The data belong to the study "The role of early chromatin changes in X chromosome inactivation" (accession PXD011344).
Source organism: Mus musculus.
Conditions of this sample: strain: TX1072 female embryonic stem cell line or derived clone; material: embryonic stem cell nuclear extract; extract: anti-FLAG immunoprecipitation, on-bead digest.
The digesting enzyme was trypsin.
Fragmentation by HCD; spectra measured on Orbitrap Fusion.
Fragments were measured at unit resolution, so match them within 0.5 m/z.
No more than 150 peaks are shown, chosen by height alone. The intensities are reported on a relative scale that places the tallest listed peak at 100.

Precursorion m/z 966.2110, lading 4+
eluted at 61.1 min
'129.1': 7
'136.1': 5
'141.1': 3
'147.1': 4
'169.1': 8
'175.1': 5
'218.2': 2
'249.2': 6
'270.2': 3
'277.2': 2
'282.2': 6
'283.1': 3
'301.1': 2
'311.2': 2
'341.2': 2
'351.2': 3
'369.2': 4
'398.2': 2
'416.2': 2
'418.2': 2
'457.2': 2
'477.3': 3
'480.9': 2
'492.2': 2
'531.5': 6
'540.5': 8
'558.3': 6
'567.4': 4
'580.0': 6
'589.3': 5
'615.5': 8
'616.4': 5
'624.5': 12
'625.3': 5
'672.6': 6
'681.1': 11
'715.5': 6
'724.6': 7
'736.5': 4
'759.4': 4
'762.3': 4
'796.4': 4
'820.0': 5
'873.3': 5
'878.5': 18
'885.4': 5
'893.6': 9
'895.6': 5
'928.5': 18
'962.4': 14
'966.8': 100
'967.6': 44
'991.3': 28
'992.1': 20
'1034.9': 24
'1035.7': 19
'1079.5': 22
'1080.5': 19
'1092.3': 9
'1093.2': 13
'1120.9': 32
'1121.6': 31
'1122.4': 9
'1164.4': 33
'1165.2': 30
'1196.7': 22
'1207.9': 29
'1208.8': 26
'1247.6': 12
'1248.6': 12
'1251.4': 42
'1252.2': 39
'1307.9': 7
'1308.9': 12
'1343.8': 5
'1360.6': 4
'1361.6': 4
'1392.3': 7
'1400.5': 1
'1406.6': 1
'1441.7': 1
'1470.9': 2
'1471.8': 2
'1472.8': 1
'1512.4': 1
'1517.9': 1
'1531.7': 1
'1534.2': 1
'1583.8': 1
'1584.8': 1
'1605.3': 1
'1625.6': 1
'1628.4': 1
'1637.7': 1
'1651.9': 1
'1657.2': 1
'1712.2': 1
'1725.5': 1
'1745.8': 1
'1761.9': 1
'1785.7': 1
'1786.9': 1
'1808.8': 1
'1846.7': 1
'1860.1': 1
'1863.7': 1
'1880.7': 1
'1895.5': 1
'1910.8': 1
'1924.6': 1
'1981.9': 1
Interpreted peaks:
y1: 147.1
y2: 218.2
y4: 418.2
y13: 1470.9
y16^2: 893.6
y19^2: 1034.9
y20^2: 1092.3
y21^2: 1120.9
y22^2: 1164.4
y23^2: 1207.9
y24^2: 1251.4
y25^2: 1307.9
y26^2: 1343.8
y27^2: 1392.3
y27^3: 928.5
b6: 558.3
b8: 762.3
b11: 1079.5
b11^2: 540.5
b13: 1247.6
b13^2: 624.5
b14: 1360.6
b14^2: 681.1
b15^2: 724.6
b25^2: 1196.7
y1-H2O: 129.1
b3-H2O: 311.2
b4-NH3: 369.2
a3: 301.1
imm Y: 136.1
y13 isotope: 1471.8
Rank 1: KEAGGDFGSETPALSSSGDSPVN[+0.9840]SLSTTEDTYRVSLAK 55%
Observed mass: 3860.815 Da